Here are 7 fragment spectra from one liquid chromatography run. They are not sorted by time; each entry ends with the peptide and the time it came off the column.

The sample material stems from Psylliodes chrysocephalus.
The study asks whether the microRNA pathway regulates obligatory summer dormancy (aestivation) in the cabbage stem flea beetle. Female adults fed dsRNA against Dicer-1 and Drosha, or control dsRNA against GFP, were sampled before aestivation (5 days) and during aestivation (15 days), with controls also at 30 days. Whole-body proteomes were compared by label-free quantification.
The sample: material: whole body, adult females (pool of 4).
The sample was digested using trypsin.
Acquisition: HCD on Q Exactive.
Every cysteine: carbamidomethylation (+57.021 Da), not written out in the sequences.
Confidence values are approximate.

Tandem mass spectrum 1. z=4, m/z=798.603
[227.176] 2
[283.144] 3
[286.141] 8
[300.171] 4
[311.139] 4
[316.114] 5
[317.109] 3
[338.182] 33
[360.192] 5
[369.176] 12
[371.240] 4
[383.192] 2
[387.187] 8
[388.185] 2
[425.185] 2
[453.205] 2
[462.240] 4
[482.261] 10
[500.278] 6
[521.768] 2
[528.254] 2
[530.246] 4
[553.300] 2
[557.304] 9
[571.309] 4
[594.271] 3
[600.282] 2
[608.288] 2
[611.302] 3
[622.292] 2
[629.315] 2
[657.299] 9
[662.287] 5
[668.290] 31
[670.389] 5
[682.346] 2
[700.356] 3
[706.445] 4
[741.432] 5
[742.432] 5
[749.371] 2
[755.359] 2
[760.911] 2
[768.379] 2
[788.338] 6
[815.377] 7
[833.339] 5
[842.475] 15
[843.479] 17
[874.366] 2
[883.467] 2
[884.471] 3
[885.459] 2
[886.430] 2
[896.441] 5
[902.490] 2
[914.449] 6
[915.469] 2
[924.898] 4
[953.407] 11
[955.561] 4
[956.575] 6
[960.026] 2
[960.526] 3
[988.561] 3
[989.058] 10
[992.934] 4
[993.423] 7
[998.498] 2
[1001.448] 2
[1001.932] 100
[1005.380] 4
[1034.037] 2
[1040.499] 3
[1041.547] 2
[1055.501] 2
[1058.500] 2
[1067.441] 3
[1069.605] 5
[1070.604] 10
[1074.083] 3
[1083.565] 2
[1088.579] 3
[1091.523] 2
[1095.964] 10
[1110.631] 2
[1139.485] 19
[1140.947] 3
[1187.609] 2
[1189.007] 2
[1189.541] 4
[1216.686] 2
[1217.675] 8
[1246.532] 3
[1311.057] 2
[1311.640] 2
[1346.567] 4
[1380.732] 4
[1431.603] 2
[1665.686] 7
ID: DAVTIAEDVSGMPGTCRPVTEGCMGFDYR (confidence 0.99)
Peak assignments: [(286.14, "b3"), (316.11, "int. AED"), (338.18, "y2"), (369.18, "b4-H2O"), (387.19, "b4"), (453.21, "y3"), (482.26, "b5-H2O"), (500.28, "b5"), (553.30, "b6-H2O"), (571.31, "b6"), (600.28, "y4"), (657.30, "y5"), (668.29, "y17 3+"), (682.35, "b7-H2O"), (700.36, "b7"), (788.34, "y6"), (815.38, "b8"), (874.37, "y14 2+"), (896.44, "b9-H2O"), (914.45, "b9"), (924.90, "y15 2+"), (953.41, "y16 2+"), (992.93, "y17-H2O 2+"), (993.42, "y17-NH3 2+"), (1001.93, "y17 2+"), (1005.38, "y8"), (1040.50, "b11-H2O"), (1058.50, "b11"), (1067.44, "y18 2+"), (1095.96, "y19 2+"), (1139.49, "y20 2+"), (1189.01, "y21 2+"), (1189.54, "b12"), (1246.53, "y22 2+"), (1311.06, "y23 2+"), (1346.57, "y24 2+"), (1431.60, "y12")]
RT (min): 66.7

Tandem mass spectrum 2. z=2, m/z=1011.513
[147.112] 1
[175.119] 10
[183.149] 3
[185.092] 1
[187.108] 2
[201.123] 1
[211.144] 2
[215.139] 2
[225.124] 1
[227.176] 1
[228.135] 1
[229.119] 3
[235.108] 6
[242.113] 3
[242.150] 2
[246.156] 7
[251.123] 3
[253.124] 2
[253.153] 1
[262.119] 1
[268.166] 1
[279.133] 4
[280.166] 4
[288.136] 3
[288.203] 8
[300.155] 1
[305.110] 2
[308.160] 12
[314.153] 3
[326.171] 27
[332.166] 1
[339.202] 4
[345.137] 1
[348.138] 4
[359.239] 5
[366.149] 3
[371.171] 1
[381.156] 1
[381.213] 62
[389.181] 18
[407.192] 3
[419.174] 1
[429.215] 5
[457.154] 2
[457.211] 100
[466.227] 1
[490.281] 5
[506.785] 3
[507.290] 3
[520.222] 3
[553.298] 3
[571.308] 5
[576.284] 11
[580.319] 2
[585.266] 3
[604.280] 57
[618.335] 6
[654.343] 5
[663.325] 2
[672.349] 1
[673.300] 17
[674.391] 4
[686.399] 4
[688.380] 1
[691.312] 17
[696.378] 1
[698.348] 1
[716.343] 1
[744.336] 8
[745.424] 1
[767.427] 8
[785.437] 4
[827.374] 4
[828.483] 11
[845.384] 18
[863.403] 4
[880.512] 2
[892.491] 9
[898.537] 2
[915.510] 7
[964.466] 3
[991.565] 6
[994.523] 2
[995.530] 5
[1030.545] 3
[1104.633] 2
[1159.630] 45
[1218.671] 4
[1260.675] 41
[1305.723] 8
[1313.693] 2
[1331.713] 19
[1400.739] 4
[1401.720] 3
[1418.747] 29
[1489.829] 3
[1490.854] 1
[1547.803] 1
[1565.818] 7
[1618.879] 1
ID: [-17.0265]-QTLMFSATFPSPIQMLAR (confidence 0.99)
Peak assignments: [(175.12, "y1"), (183.15, "int. PI-CO"), (185.09, "a2"), (211.14, "int. PI"), (215.14, "int. TL"), (235.11, "int. FS"), (242.15, "int. IQ"), (246.16, "y2"), (308.16, "b3-H2O"), (326.17, "b3"), (339.20, "int. PIQ"), (348.14, "int. MFS-H2O"), (359.24, "y3"), (366.15, "int. MFS"), (407.19, "int. FSAT"), (429.22, "a4"), (457.21, "b4"), (490.28, "y4"), (506.79, "y9 2+"), (507.29, "y9 2+ isotope"), (571.31, "y10-H2O 2+"), (576.28, "a5"), (580.32, "y10 2+"), (604.28, "b5"), (618.34, "y5"), (673.30, "b6-H2O"), (691.31, "b6"), (744.34, "b7-H2O"), (828.48, "y7"), (845.38, "b8-H2O"), (863.40, "b8"), (915.51, "y8"), (995.53, "y9-NH3"), (1159.63, "y10"), (1260.68, "y11"), (1313.69, "y12-H2O"), (1331.71, "y12"), (1400.74, "y13-H2O"), (1401.72, "y13-NH3"), (1418.75, "y13"), (1547.80, "y14-H2O"), (1565.82, "y14")]
RT (min): 94.8

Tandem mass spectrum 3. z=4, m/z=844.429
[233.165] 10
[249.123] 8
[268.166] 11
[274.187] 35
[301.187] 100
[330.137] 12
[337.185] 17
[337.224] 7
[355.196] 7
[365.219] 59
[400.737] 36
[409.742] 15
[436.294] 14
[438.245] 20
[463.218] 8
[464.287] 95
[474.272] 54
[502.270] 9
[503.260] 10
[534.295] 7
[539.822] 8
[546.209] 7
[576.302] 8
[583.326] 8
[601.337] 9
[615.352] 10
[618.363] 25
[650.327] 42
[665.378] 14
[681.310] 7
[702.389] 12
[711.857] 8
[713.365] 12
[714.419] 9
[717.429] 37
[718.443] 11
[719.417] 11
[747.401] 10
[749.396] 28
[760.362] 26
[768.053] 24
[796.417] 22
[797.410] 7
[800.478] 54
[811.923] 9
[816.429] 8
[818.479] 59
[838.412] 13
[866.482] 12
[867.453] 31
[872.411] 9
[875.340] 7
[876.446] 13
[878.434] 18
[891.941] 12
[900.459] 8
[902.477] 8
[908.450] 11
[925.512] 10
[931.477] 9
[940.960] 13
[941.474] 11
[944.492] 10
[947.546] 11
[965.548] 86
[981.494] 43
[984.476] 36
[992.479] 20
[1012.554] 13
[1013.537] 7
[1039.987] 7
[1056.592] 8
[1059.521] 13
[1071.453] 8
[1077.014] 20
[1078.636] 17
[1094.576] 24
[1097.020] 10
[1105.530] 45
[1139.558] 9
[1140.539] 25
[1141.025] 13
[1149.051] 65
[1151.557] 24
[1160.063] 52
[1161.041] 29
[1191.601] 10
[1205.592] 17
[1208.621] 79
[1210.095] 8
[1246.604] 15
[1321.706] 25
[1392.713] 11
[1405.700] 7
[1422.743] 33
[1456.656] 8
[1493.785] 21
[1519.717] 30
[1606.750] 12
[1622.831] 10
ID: VPPAVPGVTFLSGGQSEEEATINLNAMNLHPGK (confidence 0.98)
Peak assignments: [(249.12, "int. TF"), (268.17, "int. PAV"), (301.19, "y3"), (337.22, "a4"), (355.20, "int. PGVT"), (365.22, "b4"), (436.29, "a5"), (438.25, "y4"), (464.29, "b5"), (502.27, "int. PGVTF"), (615.35, "int. PGVTFL"), (618.36, "b7"), (665.38, "y6"), (717.43, "b8"), (747.40, "y14 2+"), (796.42, "y7"), (800.48, "b9-H2O"), (811.92, "y15 2+"), (818.48, "b9"), (867.45, "y8"), (876.45, "y16 2+"), (940.96, "y17 2+"), (947.55, "b10-H2O"), (965.55, "b10"), (981.49, "y9"), (984.48, "y18 2+"), (1039.99, "y19-NH3 2+"), (1077.01, "y20 2+"), (1078.64, "b11"), (1094.58, "y10"), (1097.02, "y21-NH3 2+"), (1105.53, "y21 2+"), (1140.54, "y22-NH3 2+"), (1149.05, "y22 2+"), (1191.60, "y11-NH3"), (1205.59, "y23 2+"), (1208.62, "y11"), (1321.71, "y12"), (1422.74, "y13"), (1493.79, "y14"), (1622.83, "y15")]
RT (min): 72.1

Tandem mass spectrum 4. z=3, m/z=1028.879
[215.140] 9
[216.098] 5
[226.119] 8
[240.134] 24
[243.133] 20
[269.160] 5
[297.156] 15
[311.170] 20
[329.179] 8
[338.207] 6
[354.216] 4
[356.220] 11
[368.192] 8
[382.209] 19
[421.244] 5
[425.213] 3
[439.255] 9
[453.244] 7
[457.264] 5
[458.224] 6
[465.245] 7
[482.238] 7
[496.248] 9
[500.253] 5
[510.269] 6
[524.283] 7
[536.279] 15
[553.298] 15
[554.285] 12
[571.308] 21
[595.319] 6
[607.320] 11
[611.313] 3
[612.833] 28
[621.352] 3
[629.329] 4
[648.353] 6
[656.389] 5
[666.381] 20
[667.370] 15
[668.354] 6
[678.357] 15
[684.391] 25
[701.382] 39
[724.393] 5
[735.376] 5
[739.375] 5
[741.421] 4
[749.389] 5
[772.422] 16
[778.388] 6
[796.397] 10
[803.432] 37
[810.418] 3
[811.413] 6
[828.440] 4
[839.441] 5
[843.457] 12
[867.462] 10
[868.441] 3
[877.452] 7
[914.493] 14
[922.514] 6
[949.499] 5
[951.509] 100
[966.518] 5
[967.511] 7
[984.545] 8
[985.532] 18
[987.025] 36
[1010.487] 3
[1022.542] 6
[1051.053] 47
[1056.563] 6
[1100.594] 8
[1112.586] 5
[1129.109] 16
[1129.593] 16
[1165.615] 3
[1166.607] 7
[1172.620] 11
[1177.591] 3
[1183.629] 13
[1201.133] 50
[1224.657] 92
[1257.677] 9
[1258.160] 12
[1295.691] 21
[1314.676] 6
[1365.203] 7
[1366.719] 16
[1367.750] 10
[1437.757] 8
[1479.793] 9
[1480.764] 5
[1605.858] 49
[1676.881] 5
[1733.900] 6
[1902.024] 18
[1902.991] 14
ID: ELITNIGSGVGAAPAGAPAAAAPAAAAAAPAKEEK (confidence 0.99)
Peak assignments: [(215.14, "a2"), (216.10, "int. TN"), (226.12, "int. PAG"), (240.13, "int. AAP"), (243.13, "b2"), (297.16, "int. GAAP"), (311.17, "int. AAPA"), (329.18, "int. ITN"), (338.21, "b3-H2O"), (356.22, "b3"), (382.21, "int. PAAAA"), (439.26, "b4-H2O"), (453.24, "int. PAAAAA"), (457.26, "b4"), (458.22, "int. AKEE"), (465.25, "int. PAGAPA"), (553.30, "b5-H2O"), (554.29, "b5-NH3"), (571.31, "b5"), (612.83, "y13 2+"), (648.35, "y14 2+"), (666.38, "b6-H2O"), (667.37, "b6-NH3"), (684.39, "b6"), (701.38, "y6"), (724.39, "b7-NH3"), (741.42, "b7"), (772.42, "y7"), (803.43, "y18 2+"), (811.41, "b8-NH3"), (828.44, "b8"), (843.46, "y8"), (867.46, "y20 2+"), (868.44, "b9-NH3"), (914.49, "y9"), (951.51, "y22 2+"), (966.52, "b10-H2O"), (967.51, "b10-NH3"), (984.55, "b10"), (985.53, "y10"), (987.03, "y23 2+"), (1022.54, "y24 2+"), (1051.05, "y25 2+"), (1056.56, "y11"), (1100.59, "y26 2+"), (1112.59, "b12"), (1129.11, "y27 2+"), (1165.62, "b13-H2O"), (1166.61, "b13-NH3"), (1172.62, "y28 2+"), (1183.63, "b13"), (1201.13, "y29 2+"), (1224.66, "y13"), (1257.68, "y30 2+"), (1295.69, "y14"), (1314.68, "y31 2+"), (1365.20, "y32 2+"), (1366.72, "y15"), (1437.76, "y16"), (1479.79, "b17"), (1605.86, "y18"), (1676.88, "y19"), (1733.90, "y20"), (1902.02, "y22")]
RT (min): 47.6

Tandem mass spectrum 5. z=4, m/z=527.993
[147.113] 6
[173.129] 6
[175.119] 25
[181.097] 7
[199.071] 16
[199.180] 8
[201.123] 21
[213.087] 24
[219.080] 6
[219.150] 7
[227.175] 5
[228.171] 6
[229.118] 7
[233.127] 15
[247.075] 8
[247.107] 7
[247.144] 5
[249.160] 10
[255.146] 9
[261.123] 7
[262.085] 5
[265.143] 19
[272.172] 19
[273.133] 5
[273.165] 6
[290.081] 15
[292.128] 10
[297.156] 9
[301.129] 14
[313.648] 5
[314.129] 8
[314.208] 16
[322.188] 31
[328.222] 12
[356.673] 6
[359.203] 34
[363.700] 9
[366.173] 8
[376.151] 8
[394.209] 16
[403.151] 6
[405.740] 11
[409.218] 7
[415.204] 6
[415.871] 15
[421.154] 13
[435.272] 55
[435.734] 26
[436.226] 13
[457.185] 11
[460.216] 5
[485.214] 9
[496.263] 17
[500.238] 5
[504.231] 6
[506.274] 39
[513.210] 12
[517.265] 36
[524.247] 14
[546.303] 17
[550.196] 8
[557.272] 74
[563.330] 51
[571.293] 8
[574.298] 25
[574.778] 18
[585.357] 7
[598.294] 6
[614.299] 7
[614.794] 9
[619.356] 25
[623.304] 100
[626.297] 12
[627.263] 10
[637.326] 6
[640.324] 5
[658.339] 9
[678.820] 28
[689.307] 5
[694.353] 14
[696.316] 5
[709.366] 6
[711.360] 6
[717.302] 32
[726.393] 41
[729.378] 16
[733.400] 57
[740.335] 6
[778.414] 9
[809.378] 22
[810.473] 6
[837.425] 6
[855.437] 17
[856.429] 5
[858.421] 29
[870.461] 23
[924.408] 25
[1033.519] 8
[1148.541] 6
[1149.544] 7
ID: EGKPYCEPDYHNLFSPR (confidence 0.99)
Peak assignments: [(175.12, "y1"), (255.15, "y2-NH3"), (272.17, "y2"), (297.16, "b3-H2O"), (359.20, "y3"), (376.15, "int. PDY"), (394.21, "b4-H2O"), (415.87, "y10 3+"), (421.15, "int. PYC"), (435.73, "y7 2+"), (506.27, "y4"), (513.21, "int. PDYH"), (517.27, "y8 2+"), (550.20, "int. PYCE"), (557.27, "b5-H2O"), (574.78, "y9 2+"), (614.30, "y10-H2O 2+"), (614.79, "y10-NH3 2+"), (619.36, "y5"), (623.30, "y10 2+"), (678.82, "y11-H2O 2+"), (717.30, "b6-H2O"), (733.40, "y6"), (740.34, "int. PDYHNL"), (870.46, "y7"), (1033.52, "y8"), (1148.54, "y9")]
Probable co-eluting peptide: VKVEDSAEYQIFR, 3+, precursor 528.61. Ions: b2 228.17, y2 322.19, y3 435.27, y4 563.33, b6 658.34, y5 726.39, b7 729.38, y6 855.44, b8 858.42, b10 1149.54
RT (min): 34.7

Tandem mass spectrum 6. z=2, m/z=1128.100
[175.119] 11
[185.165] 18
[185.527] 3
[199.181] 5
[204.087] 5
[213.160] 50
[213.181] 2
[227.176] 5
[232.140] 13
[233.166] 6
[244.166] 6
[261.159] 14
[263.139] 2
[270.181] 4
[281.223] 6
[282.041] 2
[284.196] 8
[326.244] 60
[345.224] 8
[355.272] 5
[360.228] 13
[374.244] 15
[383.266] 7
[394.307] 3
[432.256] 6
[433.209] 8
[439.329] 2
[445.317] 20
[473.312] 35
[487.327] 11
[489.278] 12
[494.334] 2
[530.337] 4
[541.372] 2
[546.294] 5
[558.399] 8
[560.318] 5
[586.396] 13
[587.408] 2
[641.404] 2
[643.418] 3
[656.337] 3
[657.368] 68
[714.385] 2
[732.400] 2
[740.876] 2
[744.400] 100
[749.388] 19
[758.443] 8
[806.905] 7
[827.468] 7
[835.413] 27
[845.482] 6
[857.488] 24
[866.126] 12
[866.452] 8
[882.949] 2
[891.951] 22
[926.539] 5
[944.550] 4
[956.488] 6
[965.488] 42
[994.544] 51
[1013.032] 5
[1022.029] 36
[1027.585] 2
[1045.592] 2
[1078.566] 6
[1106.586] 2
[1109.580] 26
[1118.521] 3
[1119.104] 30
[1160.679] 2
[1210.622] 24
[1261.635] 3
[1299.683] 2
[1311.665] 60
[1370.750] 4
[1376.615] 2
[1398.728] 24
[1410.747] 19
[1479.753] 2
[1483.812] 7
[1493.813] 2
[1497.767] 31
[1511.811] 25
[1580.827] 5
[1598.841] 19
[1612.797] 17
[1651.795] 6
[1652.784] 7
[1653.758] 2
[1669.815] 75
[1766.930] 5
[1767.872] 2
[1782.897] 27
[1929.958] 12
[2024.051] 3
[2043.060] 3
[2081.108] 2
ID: VLLFLGDSVTTDHISPAGSIGR (confidence 0.99)
Peak assignments: [(175.12, "y1"), (185.17, "a2"), (199.18, "int. LL-CO"), (213.16, "b2"), (227.18, "int. LL"), (232.14, "y2"), (233.17, "int. LF-CO"), (261.16, "int. LF"), (326.24, "b3"), (345.22, "y3"), (374.24, "int. LLF"), (432.26, "y4"), (433.21, "int. FLGD"), (445.32, "a4"), (473.31, "b4"), (487.33, "int. LLFL"), (489.28, "y5"), (558.40, "a5"), (560.32, "y6"), (586.40, "b5"), (643.42, "b6"), (656.34, "y13 2+"), (657.37, "y7"), (740.88, "y15-NH3 2+"), (744.40, "y8"), (749.39, "y15 2+"), (758.44, "b7"), (806.91, "y16 2+"), (827.47, "b8-H2O"), (835.41, "y17 2+"), (845.48, "b8"), (857.49, "y9"), (882.95, "y18-H2O 2+"), (891.95, "y18 2+"), (926.54, "b9-H2O"), (944.55, "b9"), (956.49, "y19-H2O 2+"), (965.49, "y19 2+"), (994.54, "y10"), (1013.03, "y20-H2O 2+"), (1022.03, "y20 2+"), (1027.59, "b10-H2O"), (1045.59, "b10"), (1078.57, "y21 2+"), (1109.58, "y11"), (1119.10, "parent-H2O 2+"), (1210.62, "y12"), (1311.67, "y13"), (1398.73, "b13"), (1410.75, "y14"), (1479.75, "y15-H2O"), (1483.81, "a14"), (1493.81, "b14-H2O"), (1497.77, "y15"), (1511.81, "b14"), (1580.83, "b15-H2O"), (1598.84, "b15"), (1612.80, "y16"), (1651.80, "y17-H2O"), (1652.78, "y17-NH3"), (1669.82, "y17"), (1766.93, "b17"), (1782.90, "y18"), (1929.96, "y19"), (2043.06, "y20"), (2081.11, "b21")]
RT (min): 63.7

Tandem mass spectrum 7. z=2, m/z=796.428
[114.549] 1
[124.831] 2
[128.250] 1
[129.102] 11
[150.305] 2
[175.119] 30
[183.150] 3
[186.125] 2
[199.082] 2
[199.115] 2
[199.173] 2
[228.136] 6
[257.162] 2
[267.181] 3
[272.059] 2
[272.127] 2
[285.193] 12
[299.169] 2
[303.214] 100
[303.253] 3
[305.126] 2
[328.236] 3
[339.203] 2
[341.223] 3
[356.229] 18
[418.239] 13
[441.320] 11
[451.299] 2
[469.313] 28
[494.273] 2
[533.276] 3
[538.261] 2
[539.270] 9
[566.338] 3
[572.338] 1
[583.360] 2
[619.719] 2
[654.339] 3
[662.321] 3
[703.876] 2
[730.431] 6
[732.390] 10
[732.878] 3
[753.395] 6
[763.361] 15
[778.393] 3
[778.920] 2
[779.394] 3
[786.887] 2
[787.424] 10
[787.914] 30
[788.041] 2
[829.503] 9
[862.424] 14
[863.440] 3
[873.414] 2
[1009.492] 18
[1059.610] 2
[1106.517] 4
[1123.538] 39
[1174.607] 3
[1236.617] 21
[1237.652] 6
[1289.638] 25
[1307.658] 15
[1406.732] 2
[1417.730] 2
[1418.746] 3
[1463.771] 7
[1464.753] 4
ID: KGVAINFVTEDDKR (confidence 0.99)
Peak assignments: [(175.12, "y1"), (186.13, "b2"), (228.14, "int. IN"), (267.18, "b3-H2O"), (285.19, "b3"), (303.21, "y2"), (328.24, "a4"), (339.20, "b4-NH3"), (356.23, "b4"), (418.24, "y3"), (441.32, "a5"), (451.30, "b5-H2O"), (469.31, "b5"), (533.28, "y4"), (566.34, "b6-NH3"), (583.36, "b6"), (654.34, "y11 2+"), (662.32, "y5"), (703.88, "y12 2+"), (730.43, "b7"), (732.39, "y13 2+"), (763.36, "y6"), (787.42, "parent-H2O 2+"), (787.91, "parent-NH3 2+"), (829.50, "b8"), (862.42, "y7"), (1009.49, "y8"), (1106.52, "y9-NH3"), (1123.54, "y9"), (1174.61, "b11"), (1236.62, "y10"), (1289.64, "b12"), (1307.66, "y11"), (1406.73, "y12"), (1417.73, "b13"), (1463.77, "y13")]
RT (min): 23.9